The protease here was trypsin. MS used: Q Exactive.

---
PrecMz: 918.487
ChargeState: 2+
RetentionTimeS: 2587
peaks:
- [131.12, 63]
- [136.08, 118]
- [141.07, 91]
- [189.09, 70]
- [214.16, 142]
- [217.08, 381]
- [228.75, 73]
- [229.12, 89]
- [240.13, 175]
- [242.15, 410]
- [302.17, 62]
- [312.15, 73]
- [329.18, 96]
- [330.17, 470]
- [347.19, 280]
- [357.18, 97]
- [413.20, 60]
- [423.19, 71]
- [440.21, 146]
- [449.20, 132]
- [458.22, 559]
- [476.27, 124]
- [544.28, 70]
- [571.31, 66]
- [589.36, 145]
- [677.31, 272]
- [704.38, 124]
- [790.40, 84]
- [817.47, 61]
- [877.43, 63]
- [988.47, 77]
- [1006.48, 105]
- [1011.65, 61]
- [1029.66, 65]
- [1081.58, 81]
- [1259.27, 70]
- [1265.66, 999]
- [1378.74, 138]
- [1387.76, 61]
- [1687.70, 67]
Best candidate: TDLQIPSYTLDLSEIK, probability 0.99
PTMs: none
Chemical formula: C82H134N18O29
Monoisotopic mass: 1834.9564 Da
Observed mass: 1834.959 Da
Peptide ends: one end was not made by the enzyme
Matched peaks: 136.08 immonium Y, 189.09 a2, 214.16 internal LQ-CO, 217.08 b2, 229.12 internal DL, 242.15 internal LQ, 302.17 a3, 312.15 b3-H2O, 330.17 b3, 357.18 internal DLQ, 440.21 b4-H2O, 449.20 internal PSYT, 458.22 b4, 476.27 y4, 571.31 b5, 589.36 y5, 677.31 internal PSYTLD, 704.38 y6, 817.47 y7, 1081.58 y9, 1265.66 y11, 1378.74 y12